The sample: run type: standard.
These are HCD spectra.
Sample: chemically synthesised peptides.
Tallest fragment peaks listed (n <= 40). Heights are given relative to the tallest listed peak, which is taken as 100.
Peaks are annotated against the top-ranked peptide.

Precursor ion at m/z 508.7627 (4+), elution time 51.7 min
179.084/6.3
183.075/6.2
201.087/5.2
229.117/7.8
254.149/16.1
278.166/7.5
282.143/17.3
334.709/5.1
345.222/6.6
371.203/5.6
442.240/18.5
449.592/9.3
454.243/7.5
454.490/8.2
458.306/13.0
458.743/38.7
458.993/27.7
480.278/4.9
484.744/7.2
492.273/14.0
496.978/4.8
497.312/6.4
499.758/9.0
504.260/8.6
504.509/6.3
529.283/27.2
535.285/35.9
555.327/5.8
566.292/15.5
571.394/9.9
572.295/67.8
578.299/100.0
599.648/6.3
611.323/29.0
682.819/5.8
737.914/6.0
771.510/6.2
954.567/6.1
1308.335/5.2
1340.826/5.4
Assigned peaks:
y3 +SHK	371.203
y4 +A	442.240
y5 +I	555.327
y5²⁺	278.166
y6²⁺ +L	334.709
y13³⁺	492.273
y14³⁺ +E	535.285
y15³⁺ +E	578.299
y16³⁺ +V	611.323
y16⁴⁺	458.743
b2 +EA	201.087
b12²⁺	682.819
b2-H2O	183.075
b3-H2O	282.143
parent-H2O⁴⁺	504.260
parent-NH3⁴⁺	504.509
internal-VE	229.117
y16⁴⁺ 13C	458.993
Possible identities: {"EAVEEEGHQLLELIASHK": "90%"}
Modified residues: none; Matched intensity: 58%; Order not fixed by the main ion series: E1-A2, E6-E12, S16-K18